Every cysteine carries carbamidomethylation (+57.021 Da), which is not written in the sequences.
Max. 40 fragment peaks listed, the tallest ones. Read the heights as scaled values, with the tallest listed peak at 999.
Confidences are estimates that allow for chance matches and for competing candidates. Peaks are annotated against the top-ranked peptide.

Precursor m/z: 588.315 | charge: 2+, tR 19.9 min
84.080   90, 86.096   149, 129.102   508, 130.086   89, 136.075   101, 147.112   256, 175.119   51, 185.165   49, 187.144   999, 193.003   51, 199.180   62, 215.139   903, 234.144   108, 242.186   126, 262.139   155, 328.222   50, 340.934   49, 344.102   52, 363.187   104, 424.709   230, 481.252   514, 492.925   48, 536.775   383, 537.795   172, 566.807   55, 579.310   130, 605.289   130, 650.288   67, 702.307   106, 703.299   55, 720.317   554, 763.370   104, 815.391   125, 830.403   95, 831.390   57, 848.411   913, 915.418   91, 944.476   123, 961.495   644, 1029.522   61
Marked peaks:
147.11  y(1) +K
262.14  y(2) +D
363.19  y(3) +T
605.29  y(5) +NQ
720.32  y(6) +D
848.41  y(7) +K
424.71  y(7)^2
961.50  y(8) +I
481.25  y(8)^2
537.80  y(9)^2 +L
215.14  b(2) +TL
328.22  b(3) +I
1029.52  b(9)
129.10  y(1)-H2O
130.09  y(1)-NH3
702.31  y(6)-H2O
830.40  y(7)-H2O
831.39  y(7)-NH3
944.48  y(8)-NH3
187.14  a(2)
579.31  parent-H2O^2
242.19  int. IK
84.08  immonium K-NH3
86.10  immonium L/I
Best match: TLIKDNQTDK
P(correct): 0.99
Close rivals: nothing close
Calculated mass: 1174.6194 Da
Intensity explained: 83%
Cleavages seen: 8 of 9
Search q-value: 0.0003
Neutral mass: 1174.615 Da
Residues whose order the peaks leave open: N6-Q7

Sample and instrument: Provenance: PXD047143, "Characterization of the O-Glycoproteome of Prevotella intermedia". In terms of species, the sample is from Prevotella intermedia ATCC 25611 = DSM 20706. The sample: strain: ATCC 25611. Protease: trypsin. Source instrument: Orbitrap Fusion Lumos.